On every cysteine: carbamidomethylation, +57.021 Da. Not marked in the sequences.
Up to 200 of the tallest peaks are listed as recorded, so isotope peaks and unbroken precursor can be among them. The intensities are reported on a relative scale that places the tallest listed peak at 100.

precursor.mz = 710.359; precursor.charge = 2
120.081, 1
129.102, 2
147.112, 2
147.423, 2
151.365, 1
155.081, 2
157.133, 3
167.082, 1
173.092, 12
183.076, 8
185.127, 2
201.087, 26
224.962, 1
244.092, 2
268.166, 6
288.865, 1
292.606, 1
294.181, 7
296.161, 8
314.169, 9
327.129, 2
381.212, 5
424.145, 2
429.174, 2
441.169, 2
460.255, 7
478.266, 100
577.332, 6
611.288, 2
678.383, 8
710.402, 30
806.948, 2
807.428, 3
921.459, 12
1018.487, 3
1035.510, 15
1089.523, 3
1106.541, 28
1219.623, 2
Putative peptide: EAIANNETVPSFK
Posterior probability: 0.99
Formula: C62H98N16O22 | Calculated monoisotopic mass: 1418.7042 Da | Explained intensity: 83% | Bond coverage: 11 of 12 | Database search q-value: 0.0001 | Taxon: Trichoplusia ni | Order not shown by the fragments: E1-A2
Fragment ions: y1 147.112; y2 294.181; y3 381.212; y4 478.266; y5 577.332; y6 678.383; y7 807.428; y8 921.459; y9 1035.510; y10 1106.541; y11 1219.623; b2 201.087; b3 314.169; y1-H2O 129.102; y4-H2O 460.255; y9-NH3 1018.487; y10-NH3 1089.523; b2-H2O 183.076; b3-H2O 296.161; a2 173.092; AI-CO internal 157.133; AI internal 185.127; NE internal 244.092; ANNE internal 429.174; imm(F) 120.081

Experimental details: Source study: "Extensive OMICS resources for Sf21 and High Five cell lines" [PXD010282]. The study's record names Spodoptera frugiperda and Trichoplusia ni. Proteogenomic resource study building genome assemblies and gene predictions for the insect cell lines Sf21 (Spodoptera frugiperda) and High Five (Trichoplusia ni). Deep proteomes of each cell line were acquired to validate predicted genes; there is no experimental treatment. The peptides come from proteins digested with trypsin. Processing: isotope clusters collapsed and converted to charge 1; other peaks left as measured.